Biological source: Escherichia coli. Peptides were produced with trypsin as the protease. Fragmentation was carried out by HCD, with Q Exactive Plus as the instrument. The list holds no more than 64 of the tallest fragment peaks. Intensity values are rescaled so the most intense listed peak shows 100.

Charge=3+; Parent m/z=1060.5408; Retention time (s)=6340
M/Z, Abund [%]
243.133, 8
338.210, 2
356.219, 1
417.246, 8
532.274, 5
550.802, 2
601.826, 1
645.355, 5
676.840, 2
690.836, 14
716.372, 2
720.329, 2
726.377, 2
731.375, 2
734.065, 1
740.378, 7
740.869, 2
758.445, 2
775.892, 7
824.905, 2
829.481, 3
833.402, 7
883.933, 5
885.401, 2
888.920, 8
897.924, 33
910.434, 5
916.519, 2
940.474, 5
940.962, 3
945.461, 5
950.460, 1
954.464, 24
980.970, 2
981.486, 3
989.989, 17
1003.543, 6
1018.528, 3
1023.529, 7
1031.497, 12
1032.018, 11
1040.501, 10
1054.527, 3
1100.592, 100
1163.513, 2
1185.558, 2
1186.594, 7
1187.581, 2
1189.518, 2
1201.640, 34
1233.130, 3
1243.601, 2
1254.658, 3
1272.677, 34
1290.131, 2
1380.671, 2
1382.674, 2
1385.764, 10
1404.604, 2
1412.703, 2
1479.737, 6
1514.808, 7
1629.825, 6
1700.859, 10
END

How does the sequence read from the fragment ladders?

Precursor at m/z 1060.5408 and 3+, hence neutral mass 3178.601 Da.

y-ion ladder, read starting at the C-terminus, from H2O plus a proton (19.018):
y? 417.246: +398.228 = residues not identified by this step
y? 532.274: +115.028 = D
y? 645.355: +113.081 = L/I
y? 758.445: +113.090 = L/I
y? 829.481: +71.036 = A
y? 916.519: +87.038 = S
y? 1003.543: +87.024 = S
y? 1100.592: +97.049 = P
y? 1201.640: +101.048 = T
y? 1272.677: +71.037 = A
y? 1385.764: +113.087 = L/I
y? 1514.808: +129.044 = E
y? 1629.825: +115.017 = D
y? 1700.859: +71.034 = A
Delta (MH+ - last y): 1478.75 = residues not identified by this step

b ions: N-terminus first, starting mass one proton (1.007):
b2 243.133: +242.126 = maybe E + L/I, or K + N; order not shown
b3 356.219: +113.086 = L/I
b? 716.372: +360.153 = residues not identified by this step
b? 910.434: +194.062 = maybe G + H; order not shown
b? 1023.529: +113.095 = L/I
b? 1186.594: +163.065 = Y
b? 1243.601: +57.007 = G
b? 1380.671: +137.070 = H
b? 1479.737: +99.066 = V

From these steps alone: <242.126>L<360.153><194.062>LYGHVADELATPSSALLD<398.228>. Leu and Ile weigh the same, so both are written L.

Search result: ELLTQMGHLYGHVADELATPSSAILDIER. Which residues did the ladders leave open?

EL weighs 242.127, for the gap of 242.126.
TQM weighs 360.147, for the gap of 360.153.
GH weighs 194.080, for the gap of 194.062.
IER weighs 398.228, for the gap of 398.228.
Calculated mass 3178.597 Da; observed 3178.601 Da.

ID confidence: firm, 98%
Annotation:
- 1100.592: y10
- 1201.640: y11
- 1272.677: y12
- 897.924: b16^2
- 954.464: b17^2
- 989.989: b18^2
- 690.836: b12^2
- 1031.497: b19-18^2
- 1032.018: b19-17^2
- 1700.859: y16
- 1385.764: y13
- 1040.501: b19^2
- 243.133: b2
- 888.920: b16-18^2
- 417.246: y3
- 1023.529: b9
- 833.402: b15^2
- 1514.808: y14
- 1186.594: b10
- 740.378: b13^2
- 775.892: b14^2
- 1629.825: y15
- 1003.543: y9
- 1479.737: b13
- 910.434: b8
- 645.355: y5
- 945.461: b17-18^2
- 532.274: y4
- 829.481: y7
- 1254.658: y12-18
- 981.486: b18-17^2
- 1054.527: precursor-18^3
- 1243.601: b11
- 758.445: y6
- 980.970: b18-18^2
- 916.519: y8
- 1380.671: b12
- 550.802: y10^2
- 1412.703: y26^2
- 338.210: b3-18
- 824.905: b15-17^2
- 716.372: b6
- 731.375: b13-18^2
- 356.219: b3